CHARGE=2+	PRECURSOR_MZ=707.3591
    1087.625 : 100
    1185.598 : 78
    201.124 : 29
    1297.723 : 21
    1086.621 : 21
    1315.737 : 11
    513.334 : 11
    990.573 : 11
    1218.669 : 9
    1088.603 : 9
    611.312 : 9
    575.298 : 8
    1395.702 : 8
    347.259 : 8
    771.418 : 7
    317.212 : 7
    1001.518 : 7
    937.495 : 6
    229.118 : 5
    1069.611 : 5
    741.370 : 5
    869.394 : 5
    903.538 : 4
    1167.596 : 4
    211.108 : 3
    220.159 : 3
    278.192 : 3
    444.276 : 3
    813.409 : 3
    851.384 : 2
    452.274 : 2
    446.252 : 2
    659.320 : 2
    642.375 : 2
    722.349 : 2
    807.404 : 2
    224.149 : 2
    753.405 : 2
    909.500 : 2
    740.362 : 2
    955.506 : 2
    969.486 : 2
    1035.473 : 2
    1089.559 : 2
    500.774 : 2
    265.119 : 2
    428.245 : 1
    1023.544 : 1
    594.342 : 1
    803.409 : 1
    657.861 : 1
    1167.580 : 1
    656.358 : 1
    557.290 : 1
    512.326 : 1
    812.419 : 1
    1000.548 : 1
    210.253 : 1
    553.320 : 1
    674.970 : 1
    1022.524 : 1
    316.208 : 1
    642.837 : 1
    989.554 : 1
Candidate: EVPSK[+4.0251]EEPS[+79.9663]PVK[+4.0251] (0.99)
Elemental formula: C58H89[2H]8N14O24P
Theoretical neutral mass: 1412.7040 Da
Explained intensity: 69%
Backbone bonds with an ion: 7 of 11
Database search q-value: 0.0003
Stretches of unproven order: P3-S4, P8-S9, P10-K12
Peak annotations: y10-98 (1087.625); y10 (1185.598); a2 (201.124); y5-98 (513.334); y9-98 (990.573); y5 (611.312); int(PSK[+4.0251]EE) (575.298); y3 (347.259); y7-98 (771.418); int(PSK[+4.0251]) (317.212); y8 (1001.518); b2 (229.118); y7 (869.394); y8-98 (903.538); y10-18 (1167.596); b2-18 (211.108); int(SK[+4.0251]) (220.159); y7-18 (851.384); y8-98^2 (452.274); int(PSK[+4.0251]E) (446.252); y6-98 (642.375); y6-18 (722.349); y6 (740.362); b9-98 (969.486); b7 (803.409); b6-18 (656.358); y11^2 (642.837)

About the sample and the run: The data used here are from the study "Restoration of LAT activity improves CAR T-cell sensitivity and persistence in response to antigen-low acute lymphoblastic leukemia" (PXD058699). Species sampled: Homo sapiens. The proteins were cleaved with trypsin. The instrument was Q Exactive HF-X. Fragment peaks have been charge-reduced to 1+ wherever their charge could be determined.